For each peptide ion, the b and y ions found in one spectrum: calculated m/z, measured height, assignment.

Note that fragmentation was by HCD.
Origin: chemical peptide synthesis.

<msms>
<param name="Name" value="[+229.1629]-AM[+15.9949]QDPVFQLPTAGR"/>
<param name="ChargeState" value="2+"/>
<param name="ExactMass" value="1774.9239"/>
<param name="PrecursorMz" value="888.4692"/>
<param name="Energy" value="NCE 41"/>
<m_z>175.119 232.140 301.207 303.178 404.225 448.243 501.278 576.301 614.362 691.328 742.421 788.381 887.449 889.489 988.557 1034.518 1085.610 1200.637 1328.696</m_z>
<height>23 6 47 10 3 5 35 2 12 14 5 2 6 9 4 2 100 3 2</height>
<annotation>"y1" "y2" "b1" "y3" "y4" "b2" "y5" "b3" "y6" "b4" "y7" "b5" "b6" "y8" "y9" "b7" "y10" "y11" "y12"</annotation>
</msms>

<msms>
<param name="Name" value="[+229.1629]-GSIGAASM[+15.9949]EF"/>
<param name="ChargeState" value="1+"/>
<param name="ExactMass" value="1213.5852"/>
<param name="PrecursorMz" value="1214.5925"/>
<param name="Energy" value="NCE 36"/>
<m_z>287.192 374.224 487.308 544.329 615.366 686.403 773.435</m_z>
<height>20 76 44 92 100 59 45</height>
<annotation>"b1" "b2" "b3" "b4" "b5" "b6" "b7"</annotation>
</msms>

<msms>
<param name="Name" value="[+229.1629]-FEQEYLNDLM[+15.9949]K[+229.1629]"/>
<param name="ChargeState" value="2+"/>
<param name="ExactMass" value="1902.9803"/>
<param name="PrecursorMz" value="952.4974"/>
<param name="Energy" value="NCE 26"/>
<m_z>376.276 377.239 506.281 523.311 634.340 636.395 751.422 763.382 764.382 865.465 926.446 978.549 1039.530 1141.612 1153.573 1268.600 1381.684 1398.714 1527.756 1528.719</m_z>
<height>53 39 70 26 30 93 18 63 23 33 43 27 45 31 17 100 23 20 17 19</height>
<annotation>"y1" "b1" "b2" "y2" "b3" "y3" "y4" "b4" "y10 2+" "y5" "b5" "y6" "b6" "y7" "b7" "b8" "b9" "y9" "y10" "b10"</annotation>
</msms>

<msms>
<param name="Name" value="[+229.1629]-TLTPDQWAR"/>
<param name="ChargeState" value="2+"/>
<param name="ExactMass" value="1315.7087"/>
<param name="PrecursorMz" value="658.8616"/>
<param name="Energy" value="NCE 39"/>
<m_z>175.119 246.156 331.218 432.235 444.302 545.350 560.294 675.321 757.429 772.374 873.421 885.488 986.505 1142.604</m_z>
<height>100 13 61 10 51 74 92 4 55 20 7 20 9 8</height>
<annotation>"y1" "y2" "b1" "y3" "b2" "b3" "y4" "y5" "b5" "y6" "y7" "b6" "y8" "b8"</annotation>
</msms>

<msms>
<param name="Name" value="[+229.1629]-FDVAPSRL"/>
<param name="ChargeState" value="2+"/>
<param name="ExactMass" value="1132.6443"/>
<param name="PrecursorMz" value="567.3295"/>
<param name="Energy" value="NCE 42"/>
<m_z>132.102 288.203 375.235 377.239 472.288 492.266 501.782 543.325 591.334 642.393 662.371 757.420 759.424 846.456</m_z>
<height>3 5 2 13 14 100 14 11 56 52 66 9 2 8</height>
<annotation>"y1" "y2" "y3" "b1" "y4" "b2" "b7 2+" "y5" "b3" "y6" "b4" "y7" "b5" "b6"</annotation>
</msms>

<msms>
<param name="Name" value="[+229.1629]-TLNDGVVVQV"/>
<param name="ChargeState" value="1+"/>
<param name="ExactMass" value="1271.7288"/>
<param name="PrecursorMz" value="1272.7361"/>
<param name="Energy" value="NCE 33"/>
<m_z>246.145 331.218 444.302 558.345 673.372 730.393 829.462 928.530 1027.599 1155.657</m_z>
<height>5 20 16 16 95 41 98 100 48 21</height>
<annotation>"y2" "b1" "b2" "b3" "b4" "b5" "b6" "b7" "b8" "b9"</annotation>
</msms>

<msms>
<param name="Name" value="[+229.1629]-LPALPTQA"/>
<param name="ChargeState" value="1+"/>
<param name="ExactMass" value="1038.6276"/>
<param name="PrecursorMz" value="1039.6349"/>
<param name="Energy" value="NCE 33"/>
<m_z>218.114 319.161 343.254 416.214 440.307 511.344 529.298 624.428 697.388 721.481 822.529 950.587</m_z>
<height>11 4 78 53 7 70 9 100 24 2 4 5</height>
<annotation>"y2" "y3" "b1" "y4" "b2" "b3" "y5" "b4" "y7" "b5" "b6" "b7"</annotation>
</msms>

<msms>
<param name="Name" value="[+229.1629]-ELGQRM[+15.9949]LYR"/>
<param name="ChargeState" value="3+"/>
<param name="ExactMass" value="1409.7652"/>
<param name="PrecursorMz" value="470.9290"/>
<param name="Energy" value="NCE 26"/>
<m_z>175.119 299.655 338.182 359.213 377.705 407.243 451.266 472.297 480.760 526.787 529.318 537.302 598.302 618.834 657.377</m_z>
<height>72 5 18 49 5 65 32 35 18 50 33 54 24 100 13</height>
<annotation>"y1" "y4 2+" "y2" "b1" "y5 2+" "b5 2+" "y3" "b2" "b6 2+" "y8 2+" "b3" "b7 2+" "y4" "b8 2+" "b4"</annotation>
</msms>

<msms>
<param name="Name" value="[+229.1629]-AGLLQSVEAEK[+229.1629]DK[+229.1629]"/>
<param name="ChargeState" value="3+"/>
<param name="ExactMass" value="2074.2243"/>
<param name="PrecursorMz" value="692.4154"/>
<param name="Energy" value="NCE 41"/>
<m_z>301.207 358.229 376.276 424.784 471.313 489.305 491.303 524.824 584.397 589.345 638.879 682.395 712.456 746.425 792.972 799.488 802.967 848.561 850.485 859.509 888.019 898.556 977.603 1027.599 1048.640 1098.636 1177.683 1227.678 1276.751 1363.783 1491.842 1604.926</m_z>
<height>33 50 100 12 87 4 24 24 55 9 5 11 37 9 3 31 13 13 15 13 8 11 9 21 14 10 15 12 5 12 4 4</height>
<annotation>"b1" "b2" "y1" "y3 2+" "b3" "y4 2+" "y2" "y5 2+" "b4" "y6 2+" "y7 2+" "y8 2+" "b5" "y9 2+" "b11 2+" "b6" "y10 2+" "y3" "b12 2+" "y11 2+" "y12 2+" "b7" "y4" "b8" "y5" "b9" "y6" "b10" "y7" "y8" "y9" "y10"</annotation>
</msms>

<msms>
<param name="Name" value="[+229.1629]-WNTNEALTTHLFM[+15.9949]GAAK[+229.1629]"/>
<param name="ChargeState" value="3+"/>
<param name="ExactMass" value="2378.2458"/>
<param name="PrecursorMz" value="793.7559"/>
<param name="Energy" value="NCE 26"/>
<m_z>575.371 699.354 755.896 829.430 869.475</m_z>
<height>67 33 100 67 67</height>
<annotation>"y4" "b10 2+" "b11 2+" "b12 2+" "y6"</annotation>
</msms>

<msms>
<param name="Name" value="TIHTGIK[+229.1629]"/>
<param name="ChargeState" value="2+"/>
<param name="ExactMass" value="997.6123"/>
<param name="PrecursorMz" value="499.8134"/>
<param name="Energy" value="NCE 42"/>
<m_z>352.198 376.276 392.748 489.360 546.381 647.429 784.488</m_z>
<height>27 68 13 20 81 100 8</height>
<annotation>"b3" "y1" "y5 2+" "y2" "y3" "y4" "y5"</annotation>
</msms>

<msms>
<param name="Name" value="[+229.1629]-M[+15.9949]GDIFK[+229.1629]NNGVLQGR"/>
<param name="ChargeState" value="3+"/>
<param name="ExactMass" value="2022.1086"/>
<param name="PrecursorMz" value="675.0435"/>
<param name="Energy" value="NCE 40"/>
<m_z>175.119 232.140 360.199 377.206 473.283 549.254 572.352 583.836 607.862 629.373 640.857 662.338 681.396 726.389 737.938 743.416 775.924 795.452 823.962 857.459 925.006 1214.717 1361.785</m_z>
<height>92 32 26 4 32 16 12 8 18 42 8 8 32 31 100 40 8 21 92 57 9 13 9</height>
<annotation>"y1" "y2" "y3" "b1" "y4" "b3" "y5" "b6 2+" "y9 2+" "y6" "b7 2+" "b4" "y10 2+" "b9 2+" "y11 2+" "y7" "b10 2+" "y12 2+" "y13 2+" "y8" "b13 2+" "y9" "y10"</annotation>
</msms>